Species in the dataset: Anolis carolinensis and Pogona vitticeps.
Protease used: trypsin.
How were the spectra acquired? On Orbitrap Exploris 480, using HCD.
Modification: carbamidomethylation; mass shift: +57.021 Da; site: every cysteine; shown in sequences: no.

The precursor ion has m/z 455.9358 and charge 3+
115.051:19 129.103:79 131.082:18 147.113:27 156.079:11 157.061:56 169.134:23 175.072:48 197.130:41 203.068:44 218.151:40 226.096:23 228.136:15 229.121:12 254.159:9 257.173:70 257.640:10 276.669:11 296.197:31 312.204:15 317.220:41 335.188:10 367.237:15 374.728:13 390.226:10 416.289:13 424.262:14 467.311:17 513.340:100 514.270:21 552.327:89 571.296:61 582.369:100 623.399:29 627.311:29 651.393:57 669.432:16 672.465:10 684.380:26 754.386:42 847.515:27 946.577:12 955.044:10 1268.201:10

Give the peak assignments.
{"147.113": "y1 +K", "218.151": "y2 +A", "317.220": "y3 +V", "416.289": "y4 +V", "513.340": "y5 +P", "257.173": "y5++", "669.432": "y7 +GV", "582.369": "y11++", "203.068": "b2 +SD", "754.386": "b7", "129.103": "y1-H2O", "175.072": "a2", "296.197": "int. VPV", "367.237": "int. LGVP", "552.327": "int. PRQLG", "651.393": "int. PRQLGV"}

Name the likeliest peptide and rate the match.
SDPRQLGVPVVAK
Match confidence: very high, 99%
Could also be: none

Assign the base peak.
m/z 582.369 is labelled y11++, which refers to the last 11 residues (PRQLGVPVVAK), charge 2+.

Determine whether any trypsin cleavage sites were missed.
1 left uncut: after R4.